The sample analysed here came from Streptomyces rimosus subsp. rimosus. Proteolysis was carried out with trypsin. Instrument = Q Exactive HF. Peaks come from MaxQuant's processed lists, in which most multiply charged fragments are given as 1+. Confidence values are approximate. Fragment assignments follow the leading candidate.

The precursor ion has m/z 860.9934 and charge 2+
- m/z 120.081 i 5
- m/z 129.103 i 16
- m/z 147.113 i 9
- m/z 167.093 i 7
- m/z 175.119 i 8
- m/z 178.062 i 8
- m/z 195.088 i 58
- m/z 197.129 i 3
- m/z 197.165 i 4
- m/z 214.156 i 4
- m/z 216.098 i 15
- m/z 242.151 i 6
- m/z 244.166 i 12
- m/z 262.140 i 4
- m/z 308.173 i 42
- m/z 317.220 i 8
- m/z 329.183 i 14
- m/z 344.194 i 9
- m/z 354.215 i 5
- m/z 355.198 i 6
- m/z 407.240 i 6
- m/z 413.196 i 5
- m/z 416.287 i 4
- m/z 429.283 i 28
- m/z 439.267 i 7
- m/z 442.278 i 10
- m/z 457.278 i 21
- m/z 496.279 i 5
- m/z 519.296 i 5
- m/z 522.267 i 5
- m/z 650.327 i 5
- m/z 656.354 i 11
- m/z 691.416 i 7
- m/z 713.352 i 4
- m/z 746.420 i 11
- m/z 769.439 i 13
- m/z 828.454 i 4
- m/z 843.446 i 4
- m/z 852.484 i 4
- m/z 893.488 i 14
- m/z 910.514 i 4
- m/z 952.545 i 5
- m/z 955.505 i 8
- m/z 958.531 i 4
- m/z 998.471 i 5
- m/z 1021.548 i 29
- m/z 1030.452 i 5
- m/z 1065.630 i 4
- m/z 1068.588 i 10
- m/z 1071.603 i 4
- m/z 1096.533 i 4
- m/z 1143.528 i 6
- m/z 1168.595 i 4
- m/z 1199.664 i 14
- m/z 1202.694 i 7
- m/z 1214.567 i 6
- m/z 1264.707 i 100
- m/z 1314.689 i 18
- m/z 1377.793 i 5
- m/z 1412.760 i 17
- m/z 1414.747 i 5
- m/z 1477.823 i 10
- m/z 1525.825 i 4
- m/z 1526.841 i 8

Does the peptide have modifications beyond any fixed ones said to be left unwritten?
Negative.

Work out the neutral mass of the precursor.
1719.972 Da = 2 × (m/z − 1.00728).

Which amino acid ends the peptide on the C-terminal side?
It is lysine (K).

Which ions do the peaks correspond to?
- Imm-F, 120.08
- y1-18, 129.10
- y1, 147.11
- y2, 244.17
- internal SQI, 329.18
- b3, 344.19
- y3-18, 354.22
- y3-17, 355.20
- internal HFQ, 413.20
- a4, 429.28
- b4-18, 439.27
- b4, 457.28
- internal PVIAD, 496.28
- y4, 519.30
- y5, 656.35
- y6, 769.44
- parent-17^2, 852.48
- b9, 952.55
- y8, 955.51
- b10, 1065.63
- y9, 1068.59
- b11, 1202.69
- y11, 1264.71
- y12, 1377.79
- b13, 1477.82

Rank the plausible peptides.
KSQIPVIADIHFQPK (confidence 0.99)

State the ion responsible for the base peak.
The signal at m/z 1264.707 corresponds to y11, namely the last 11 residues (PVIADIHFQPK), charge 1+.

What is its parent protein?
4-hydroxy-3-methylbut-2-en-1-yl diphosphate synthase (flavodoxin) (ispG2, A0ABY3YYD4), residues 87 to 101 (shared; other genes: 1).

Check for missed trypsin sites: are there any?
Yes; the enzyme missed 1, after K1.